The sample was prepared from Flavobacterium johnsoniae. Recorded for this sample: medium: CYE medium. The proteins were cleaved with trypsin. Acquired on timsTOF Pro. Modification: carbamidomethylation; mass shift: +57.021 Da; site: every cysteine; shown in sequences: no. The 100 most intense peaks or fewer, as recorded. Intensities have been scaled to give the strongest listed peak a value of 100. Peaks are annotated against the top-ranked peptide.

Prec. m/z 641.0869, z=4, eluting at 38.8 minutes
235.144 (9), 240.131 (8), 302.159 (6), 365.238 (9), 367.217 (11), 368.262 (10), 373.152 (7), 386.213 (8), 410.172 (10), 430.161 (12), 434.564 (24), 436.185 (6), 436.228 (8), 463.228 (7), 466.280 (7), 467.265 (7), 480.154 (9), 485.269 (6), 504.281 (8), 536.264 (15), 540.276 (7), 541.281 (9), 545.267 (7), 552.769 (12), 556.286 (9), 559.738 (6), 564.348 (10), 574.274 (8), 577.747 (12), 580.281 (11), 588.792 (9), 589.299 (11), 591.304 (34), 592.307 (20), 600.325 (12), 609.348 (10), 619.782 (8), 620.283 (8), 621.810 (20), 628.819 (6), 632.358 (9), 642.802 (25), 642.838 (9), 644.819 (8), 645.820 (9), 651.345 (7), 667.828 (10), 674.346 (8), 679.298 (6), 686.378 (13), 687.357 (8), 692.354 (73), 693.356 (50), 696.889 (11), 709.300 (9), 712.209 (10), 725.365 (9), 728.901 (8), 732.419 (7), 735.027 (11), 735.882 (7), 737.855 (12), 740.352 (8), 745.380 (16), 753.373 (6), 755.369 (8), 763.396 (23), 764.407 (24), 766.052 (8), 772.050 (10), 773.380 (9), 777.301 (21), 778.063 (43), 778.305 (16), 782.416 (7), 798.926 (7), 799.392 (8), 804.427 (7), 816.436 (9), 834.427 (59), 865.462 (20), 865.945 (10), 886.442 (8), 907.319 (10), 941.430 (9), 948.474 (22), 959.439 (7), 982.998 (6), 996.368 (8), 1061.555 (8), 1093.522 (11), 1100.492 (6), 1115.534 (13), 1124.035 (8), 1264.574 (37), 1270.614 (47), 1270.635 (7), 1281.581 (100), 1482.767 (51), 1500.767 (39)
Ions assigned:
y4	504.281
y5 +S	591.304
y6 +T	692.354
y7 +A	763.396
y8 +A	834.427
y9 +N	948.474
y10 +I	1061.555
b12 2+	651.345
b14 +AQ	1500.767
y5-NH3	574.274
y6-H2O	674.346
y7-H2O	745.380
y8-H2O	816.436
b12-NH3 2+	642.838
b14-H2O	1482.767
b15-NH3 2+	798.926
internal-SGQY	436.185
y5 iso1	592.307
y6 iso1	693.356
Likeliest peptide: IVLSGQYARPTDAQINAATSQTQK
Confidence: 90%
Mods: none; Elemental formula: C109H181N33O38; Calculated monoisotopic mass: 2560.3245 Da; Precursor error: -2.4 ppm; Matched intensity: 32%; Cleavages seen: 8 of 23